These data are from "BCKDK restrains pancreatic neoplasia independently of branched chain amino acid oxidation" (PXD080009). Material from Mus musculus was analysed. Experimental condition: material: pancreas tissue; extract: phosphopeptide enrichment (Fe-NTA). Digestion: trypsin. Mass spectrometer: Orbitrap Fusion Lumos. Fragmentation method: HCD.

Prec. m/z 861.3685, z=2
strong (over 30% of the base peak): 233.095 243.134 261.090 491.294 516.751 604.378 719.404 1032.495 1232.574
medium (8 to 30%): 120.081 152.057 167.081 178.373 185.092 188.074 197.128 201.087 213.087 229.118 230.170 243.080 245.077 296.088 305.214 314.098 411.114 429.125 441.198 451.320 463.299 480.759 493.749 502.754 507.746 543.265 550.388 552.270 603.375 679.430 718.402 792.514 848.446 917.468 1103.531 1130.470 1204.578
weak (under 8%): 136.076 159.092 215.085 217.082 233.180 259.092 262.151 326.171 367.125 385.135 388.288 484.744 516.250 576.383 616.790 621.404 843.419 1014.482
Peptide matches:
1) [+304.2071]-WLDES[+79.9663]DAEMEL (99%)
Modified residues: a TMTpro tag on the N-terminus and phosphorylation on S5; Formula: C65[13C]7H110N13[15N]2O29PS; Matched intensity: 54%; Backbone bonds with an ion: 5 of 10; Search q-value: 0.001; Measured neutral mass: 1720.722 Da; Termini: one end was not made by the enzyme; Residues whose order the peaks leave open: S5-D6, A7-L11
Peaks accounted for:
719.404	b3+
604.378	b2+
491.294	b1+
243.134	y2-H2O+
1032.495	b6-H3PO4+
261.090	internal EM
233.095	internal EM-CO
1232.574	b8-H3PO4+
305.214	whole tag
1103.531	b7-H3PO4+
463.299	a1+
201.087	internal AE
245.077	internal DE
1130.470	b6+
848.446	b4+
229.118	internal LD
917.468	b5-H3PO4+
243.080	internal EM-H2O
576.383	a2+
159.092	Imm-W
217.082	internal DE-CO